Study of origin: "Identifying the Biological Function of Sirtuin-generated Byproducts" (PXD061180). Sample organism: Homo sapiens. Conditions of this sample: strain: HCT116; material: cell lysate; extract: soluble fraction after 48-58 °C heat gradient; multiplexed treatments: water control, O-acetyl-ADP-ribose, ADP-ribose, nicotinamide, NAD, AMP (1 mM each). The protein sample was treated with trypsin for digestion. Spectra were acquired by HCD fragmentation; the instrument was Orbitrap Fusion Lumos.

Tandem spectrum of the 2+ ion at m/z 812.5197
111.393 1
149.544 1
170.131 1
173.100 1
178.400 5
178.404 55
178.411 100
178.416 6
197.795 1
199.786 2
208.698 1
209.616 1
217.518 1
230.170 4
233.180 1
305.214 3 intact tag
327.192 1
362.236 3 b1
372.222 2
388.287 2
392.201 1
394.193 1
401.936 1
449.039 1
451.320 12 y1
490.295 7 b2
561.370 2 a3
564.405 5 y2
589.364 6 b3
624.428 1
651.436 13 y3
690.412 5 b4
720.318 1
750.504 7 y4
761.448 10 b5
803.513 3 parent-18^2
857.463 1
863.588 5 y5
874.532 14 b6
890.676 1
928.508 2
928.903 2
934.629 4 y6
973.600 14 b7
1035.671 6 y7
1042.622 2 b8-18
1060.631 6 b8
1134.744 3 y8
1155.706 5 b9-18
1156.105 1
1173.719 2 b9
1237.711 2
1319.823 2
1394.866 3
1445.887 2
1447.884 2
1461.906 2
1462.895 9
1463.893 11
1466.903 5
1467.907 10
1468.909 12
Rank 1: (tmtpro)-GQVTALVSLK(tmtpro) (secure, 99%)
Calculated mass: 1623.0216 Da | Bonds covered: 9 of 9 | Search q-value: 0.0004 | Organism: Homo sapiens